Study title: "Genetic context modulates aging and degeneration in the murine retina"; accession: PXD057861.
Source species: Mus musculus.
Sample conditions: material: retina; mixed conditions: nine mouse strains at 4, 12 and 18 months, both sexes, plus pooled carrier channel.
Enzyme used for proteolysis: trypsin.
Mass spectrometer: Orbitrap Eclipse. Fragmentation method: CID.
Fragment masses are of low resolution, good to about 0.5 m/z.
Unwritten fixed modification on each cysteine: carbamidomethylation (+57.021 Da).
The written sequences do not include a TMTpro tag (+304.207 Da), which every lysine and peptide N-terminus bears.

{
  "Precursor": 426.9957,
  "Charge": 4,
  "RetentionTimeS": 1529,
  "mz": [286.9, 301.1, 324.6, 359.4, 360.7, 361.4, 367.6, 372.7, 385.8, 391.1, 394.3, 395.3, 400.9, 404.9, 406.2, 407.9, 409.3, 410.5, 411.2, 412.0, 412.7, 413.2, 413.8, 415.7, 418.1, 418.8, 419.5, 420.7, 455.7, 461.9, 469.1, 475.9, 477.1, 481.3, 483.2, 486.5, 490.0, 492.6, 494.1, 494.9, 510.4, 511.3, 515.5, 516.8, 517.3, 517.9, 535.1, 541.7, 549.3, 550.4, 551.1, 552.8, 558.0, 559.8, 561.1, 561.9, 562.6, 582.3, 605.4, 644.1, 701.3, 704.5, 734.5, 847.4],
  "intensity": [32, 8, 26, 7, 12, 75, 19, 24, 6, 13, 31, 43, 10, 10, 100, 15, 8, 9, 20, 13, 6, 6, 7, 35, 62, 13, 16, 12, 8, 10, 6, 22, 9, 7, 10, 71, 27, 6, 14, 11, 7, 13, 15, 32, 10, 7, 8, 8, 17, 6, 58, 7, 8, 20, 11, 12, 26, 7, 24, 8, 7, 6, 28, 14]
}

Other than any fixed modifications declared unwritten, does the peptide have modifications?
Modifications to report: none.

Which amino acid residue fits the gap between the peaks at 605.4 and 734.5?
Gap: 129.1 | Match: glutamate (E) | Residue mass: 129.0

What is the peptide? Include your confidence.
NGEELHGGKR [0.95]

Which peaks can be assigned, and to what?
286.9: y5³⁺, 361.4: y4²⁺, 486.5: y6²⁺, 551.1: y7²⁺, 605.4: b3, 644.1: y9²⁺, 704.5: y4-NH3, 734.5: b4, 847.4: b5

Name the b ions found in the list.
b3, b4 and b5.